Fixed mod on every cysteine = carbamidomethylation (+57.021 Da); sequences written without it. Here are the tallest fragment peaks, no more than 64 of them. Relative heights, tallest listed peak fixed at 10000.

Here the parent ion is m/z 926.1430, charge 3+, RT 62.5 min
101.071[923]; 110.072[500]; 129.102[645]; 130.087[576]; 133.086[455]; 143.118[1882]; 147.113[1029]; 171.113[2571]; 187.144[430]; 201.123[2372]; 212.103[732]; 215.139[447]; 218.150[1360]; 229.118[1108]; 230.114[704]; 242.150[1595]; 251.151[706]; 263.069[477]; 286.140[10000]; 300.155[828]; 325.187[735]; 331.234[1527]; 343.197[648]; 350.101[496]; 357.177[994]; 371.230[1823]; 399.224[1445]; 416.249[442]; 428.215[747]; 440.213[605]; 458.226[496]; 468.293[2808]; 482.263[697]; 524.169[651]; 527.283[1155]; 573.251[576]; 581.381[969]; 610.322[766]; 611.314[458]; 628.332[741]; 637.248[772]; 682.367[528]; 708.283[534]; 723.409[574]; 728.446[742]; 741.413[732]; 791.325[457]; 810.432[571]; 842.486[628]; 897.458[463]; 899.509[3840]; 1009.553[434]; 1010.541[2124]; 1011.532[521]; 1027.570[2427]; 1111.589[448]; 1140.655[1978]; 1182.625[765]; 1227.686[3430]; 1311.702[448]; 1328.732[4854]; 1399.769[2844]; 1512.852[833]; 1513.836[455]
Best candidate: VADLQTLSSSDM[+15.9949]LATSLQGNFLHLAK (secure, 99%)
Theoretical neutral mass: 2775.4113 Da | Precursor mass error: -1.5 ppm | Intensity explained: 88% | Precursor neutral mass: 2775.407 Da | Residues the ladder does not order: V1-A2, S8-M12
Peak identities: 147.113 -> y1+ | 218.150 -> y2+ | 331.234 -> y3+ | 468.293 -> y4+ | 581.381 -> y5+ | 728.446 -> y6+ | 842.486 -> y7+ | 899.509 -> y8+ | 1027.570 -> y9+ | 1140.655 -> y10+ | 1227.686 -> y11+ | 1328.732 -> y12+ | 1399.769 -> y13+ | 1512.852 -> y14+ | 171.113 -> b2+ | 286.140 -> b3+ | 399.224 -> b4+ | 527.283 -> b5+ | 628.332 -> b6+ | 741.413 -> b7+ | 129.102 -> y1-H2O+ | 130.087 -> y1-NH3+ | 201.123 -> y2-NH3+ | 1010.541 -> y9-NH3+ | 1311.702 -> y12-NH3+ | 610.322 -> b6-H2O+ | 723.409 -> b7-H2O+ | 810.432 -> b8-H2O+ | 143.118 -> a2+ | 371.230 -> a4+ | 187.144 -> internal TL-CO | 212.103 -> internal QT-H2O | 215.139 -> internal TL | 229.118 -> internal DL | 230.114 -> internal QT | 242.150 -> internal LQ | 251.151 -> internal LH | 263.069 -> internal DM[+15.9949] | 300.155 -> internal ADL | 325.187 -> internal LQT-H2O | 343.197 -> internal LQT | 350.101 -> internal SDM[+15.9949] | 357.177 -> internal DLQ | 428.215 -> internal ADLQ | 458.226 -> internal DLQT | 101.071 -> imm Q | 110.072 -> imm H

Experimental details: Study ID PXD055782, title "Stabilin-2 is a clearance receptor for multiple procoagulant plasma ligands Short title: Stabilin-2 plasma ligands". The analysed material came from Homo sapiens. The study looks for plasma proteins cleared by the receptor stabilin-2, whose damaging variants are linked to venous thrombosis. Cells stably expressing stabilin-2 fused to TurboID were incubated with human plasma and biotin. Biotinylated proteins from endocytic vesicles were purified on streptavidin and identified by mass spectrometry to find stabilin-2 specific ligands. Sample conditions: material: cultured cells incubated with human plasma; treatment: human plasma and biotin (TurboID proximity labeling); extract: streptavidin pull-down of biotinylated proteins. Protein digestion was performed with trypsin. Instrument: Q Exactive (fragmentation by HCD).